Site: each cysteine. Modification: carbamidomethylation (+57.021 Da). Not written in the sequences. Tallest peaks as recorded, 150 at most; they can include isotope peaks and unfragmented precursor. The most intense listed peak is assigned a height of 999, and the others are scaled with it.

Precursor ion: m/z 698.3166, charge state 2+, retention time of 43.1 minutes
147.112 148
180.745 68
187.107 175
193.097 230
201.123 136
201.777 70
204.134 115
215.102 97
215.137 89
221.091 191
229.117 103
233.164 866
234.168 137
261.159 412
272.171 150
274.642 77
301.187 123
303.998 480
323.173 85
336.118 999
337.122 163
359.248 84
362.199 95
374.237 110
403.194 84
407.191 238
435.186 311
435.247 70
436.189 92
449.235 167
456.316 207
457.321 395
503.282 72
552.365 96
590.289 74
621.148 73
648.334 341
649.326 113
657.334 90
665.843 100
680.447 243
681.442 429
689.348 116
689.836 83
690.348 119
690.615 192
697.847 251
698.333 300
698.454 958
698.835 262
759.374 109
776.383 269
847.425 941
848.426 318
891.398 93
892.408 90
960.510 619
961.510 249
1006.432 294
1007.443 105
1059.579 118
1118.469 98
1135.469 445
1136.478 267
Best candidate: FLEDSDDAELNK
Est. probability: 0.99
PTMs: none; Molecular formula: C59H90N14O25; Precursor mass error: -1.1 ppm; Explained intensity: 22%; Cleavages seen: 8 of 11; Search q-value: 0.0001; Stretches of unproven order: F1-L2, S5-D6, D7-A8
Interpreted peaks: 147.112 y1, 374.237 y3, 503.282 y4, 689.348 y6, 891.398 y8, 1006.432 y9, 261.159 b2, 1135.469 b10, 233.164 a2, 362.199 a3, 234.168 a2 isotope, 892.408 y8 isotope, 1007.443 y9 isotope, 1136.478 b10 isotope
Further peaks fit a co-eluting peptide: GYDVIAQAQSGTGK (2+), giving 204.134 y2, 221.091 b2, 336.118 b3, 435.186 b4, 449.235 y5, 648.334 y7, 776.383 y8, 847.425 y9, 960.510 y10, 1059.579 y11

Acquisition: Source organism: Bos taurus. Sample conditions: material: hypothalamic arcuate nucleus. Proteolysis: trypsin. Instrument: Q Exactive HF, HCD.